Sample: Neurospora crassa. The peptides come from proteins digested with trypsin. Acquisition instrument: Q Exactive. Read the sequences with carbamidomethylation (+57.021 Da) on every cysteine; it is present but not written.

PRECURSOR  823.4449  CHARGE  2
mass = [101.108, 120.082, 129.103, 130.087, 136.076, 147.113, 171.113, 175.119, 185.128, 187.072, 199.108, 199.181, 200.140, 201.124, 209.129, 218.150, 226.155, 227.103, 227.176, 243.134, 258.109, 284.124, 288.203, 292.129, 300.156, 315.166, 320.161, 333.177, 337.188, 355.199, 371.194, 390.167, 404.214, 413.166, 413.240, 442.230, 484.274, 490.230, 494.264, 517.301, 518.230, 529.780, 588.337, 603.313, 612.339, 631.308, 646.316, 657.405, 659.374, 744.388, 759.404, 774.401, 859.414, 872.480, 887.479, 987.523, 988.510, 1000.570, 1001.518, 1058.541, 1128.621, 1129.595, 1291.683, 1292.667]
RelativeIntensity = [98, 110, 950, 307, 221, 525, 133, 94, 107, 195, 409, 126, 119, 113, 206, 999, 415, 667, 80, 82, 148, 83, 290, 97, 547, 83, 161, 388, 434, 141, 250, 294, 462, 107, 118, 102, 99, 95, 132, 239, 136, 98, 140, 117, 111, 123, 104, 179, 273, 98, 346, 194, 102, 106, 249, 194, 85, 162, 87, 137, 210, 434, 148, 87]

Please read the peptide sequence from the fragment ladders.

The precursor is at m/z 823.4449, its charge is 2+, and its neutral mass is 1644.875 Da.

y series, reading in from the C-terminus, initial value water plus a proton (19.018):
y1 147.113: +128.095 = K
y2 218.150: +71.037 = A
y3 333.177: +115.027 = D
y4 404.214: +71.037 = A
y5 517.301: +113.087 = L/I
y6 588.337: +71.036 = A
y7 659.374: +71.037 = A
y8 774.401: +115.027 = D
y9 887.479: +113.078 = L/I
y10 1000.570: +113.091 = L/I
y? 1128.621: +128.051 = perhaps Q, or A + G (order unknown)
y? 1291.683: +163.062 = Y
End of the y ladder to MH+: 354.20 = residues left unassigned

From the N-terminus, the b series, with one proton (1.007) as its origin:
b2 226.155: +225.148 = perhaps K + P (order unknown)
b3 355.199: +129.044 = E
b? 646.316: +291.117 = perhaps Q + Y (order unknown)
b? 759.404: +113.088 = L/I
b? 872.480: +113.076 = L/I
b? 987.523: +115.043 = D
b? 1058.541: +71.018 = A
b? 1129.595: +71.054 = A

Reading, N- to C-terminus: <225.148>EY<128.051>LLDAALADAK (unresolved stretches are given as masses). Any L could be I.

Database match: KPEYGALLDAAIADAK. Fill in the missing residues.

- KP: calculated 225.148, observed 225.148
- GA: calculated 128.059, observed 128.051
Its calculated mass is 1644.872 Da, and the precursor gives 1644.875.

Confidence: secure
Ion assignments: 218.15 (y2) | 129.10 (y1-H2O) | 227.10 (int(PE)) | 300.16 (int(LDA)) | 147.11 (y1) | 404.21 (y4) | 337.19 (b3-H2O) | 1129.60 (b11) | 226.16 (b2) | 199.11 (int(PE-CO)) | 333.18 (y3) | 759.40 (b7) | 130.09 (y1-NH3) | 390.17 (int(PEY)) | 659.37 (y7) | 371.19 (int(LDAA)) | 887.48 (y9) | 517.30 (y5) | 136.08 (imm. Y) | 1128.62 (y12) | 209.13 (b2-NH3) | 187.07 (int(DA)) | 987.52 (b9) | 774.40 (y8) | 1000.57 (y10) | 258.11 (int(DAA)) | 1291.68 (y13) | 355.20 (b3) | 588.34 (y6) | 1058.54 (b10) | 494.26 (b9^2+) | 199.18 (int(LL-CO)) | 631.31 (int(PEYGAL)) | 200.14 (y2-H2O) | 413.24 (int(ALLD)) | 201.12 (y2-NH3) | 185.13 (int(AL)) | 872.48 (b8) | 646.32 (b6) | 101.11 (a1) | 529.78 (b10^2+) | 292.13 (int(YGA)) | 315.17 (y3-H2O) | 227.18 (int(LL))